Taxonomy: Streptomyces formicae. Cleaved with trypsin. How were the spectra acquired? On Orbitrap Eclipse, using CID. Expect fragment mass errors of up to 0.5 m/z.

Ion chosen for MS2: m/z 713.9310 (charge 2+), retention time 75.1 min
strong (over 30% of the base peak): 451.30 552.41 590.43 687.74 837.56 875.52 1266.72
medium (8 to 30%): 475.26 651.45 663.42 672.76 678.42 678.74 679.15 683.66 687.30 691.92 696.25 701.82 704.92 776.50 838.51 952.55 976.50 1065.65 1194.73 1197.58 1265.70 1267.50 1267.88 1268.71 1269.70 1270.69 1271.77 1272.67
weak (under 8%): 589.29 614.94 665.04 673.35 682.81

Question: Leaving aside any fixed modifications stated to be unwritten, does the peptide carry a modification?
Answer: Yep: a TMTpro tag on the N-terminus and a TMTpro tag on K7.

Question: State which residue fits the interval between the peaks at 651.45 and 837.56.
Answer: The residue matching the gap of 186.11 is tryptophan (W), residue mass 186.08.

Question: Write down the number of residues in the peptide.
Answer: The peptide has 7 residues.

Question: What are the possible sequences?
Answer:
1. (+304.21)-GIDWVTK(+304.21): secure

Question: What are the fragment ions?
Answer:
451.30	y1 +K(+304.21)
552.41	y2 +T
651.45	y3 +V
837.56	y4 +W
952.55	y5 +D
1065.65	y6 +I
475.26	b2 +(+304.21)-GI
590.43	b3 +D
776.50	b4 +W
875.52	b5 +V
976.50	b6 +T
704.92	prec-H2O²⁺
838.51	y4 13C

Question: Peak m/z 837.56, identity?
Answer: The signal at m/z 837.56 is annotated y4: the last 4 residues (WVTK), charge 1+.

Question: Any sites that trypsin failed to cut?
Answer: Count: 0.

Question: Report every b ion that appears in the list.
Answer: b2, b3, b4, b5 and b6.